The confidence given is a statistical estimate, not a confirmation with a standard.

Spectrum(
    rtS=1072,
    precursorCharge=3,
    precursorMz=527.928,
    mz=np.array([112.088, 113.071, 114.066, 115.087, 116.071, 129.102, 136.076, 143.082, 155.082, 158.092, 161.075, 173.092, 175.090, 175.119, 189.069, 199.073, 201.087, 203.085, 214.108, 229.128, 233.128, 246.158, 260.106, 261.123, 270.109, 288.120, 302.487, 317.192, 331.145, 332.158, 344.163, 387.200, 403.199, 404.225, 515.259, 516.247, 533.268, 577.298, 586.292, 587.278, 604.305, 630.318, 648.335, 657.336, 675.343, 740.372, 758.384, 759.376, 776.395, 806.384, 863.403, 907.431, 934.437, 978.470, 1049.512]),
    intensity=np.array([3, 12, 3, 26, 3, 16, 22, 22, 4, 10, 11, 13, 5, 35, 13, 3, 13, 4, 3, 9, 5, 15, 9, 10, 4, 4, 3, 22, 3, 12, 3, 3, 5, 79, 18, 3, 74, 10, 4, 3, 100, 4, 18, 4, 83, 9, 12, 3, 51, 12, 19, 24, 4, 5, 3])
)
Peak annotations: 175.119 (y1) | 246.158 (y2) | 317.192 (y3) | 404.225 (y4) | 533.268 (y5) | 604.305 (y6) | 675.343 (y7) | 806.384 (y8) | 863.403 (y9) | 934.437 (y10) | 577.298 (b5) | 648.335 (b6) | 776.395 (b8) | 907.431 (b9) | 978.470 (b10) | 1049.512 (b11) | 158.092 (y1-NH3) | 229.128 (y2-NH3) | 387.200 (y4-NH3) | 515.259 (y5-H2O) | 586.292 (y6-H2O) | 587.278 (y6-NH3) | 657.336 (y7-H2O) | 758.384 (b8-H2O) | 115.087 (internal AA-CO) | 143.082 (internal AA) | 161.075 (internal GM-CO) | 173.092 (internal AE-CO) | 175.090 (internal MA-CO) | 189.069 (internal GM) | 201.087 (internal AE) | 203.085 (internal MA) | 233.128 (internal PY-CO) | 260.106 (internal AGM) | 261.123 (internal PY) | 270.109 (internal AES-H2O) | 288.120 (internal AES) | 331.145 (internal AAGM) | 332.158 (internal PYA) | 403.199 (internal PYAA) | 112.088 (imm(R-NH3)) | 136.076 (imm(Y))
Ranking:
1. KSTPYAAGMAAESAAR: 0.99
Formula: C66H108N20O23S; Share of listed intensity explained: 92%; Bonds covered: 11 of 15; Order taken from the database: K1-Y5

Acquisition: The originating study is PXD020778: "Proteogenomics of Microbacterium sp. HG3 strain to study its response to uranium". Organism of origin: Microbacterium sp. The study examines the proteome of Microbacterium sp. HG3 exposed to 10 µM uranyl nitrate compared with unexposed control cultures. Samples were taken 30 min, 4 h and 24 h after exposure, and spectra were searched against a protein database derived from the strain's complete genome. Proteolysis was carried out with trypsin. The spectra were recorded on Q Exactive HF.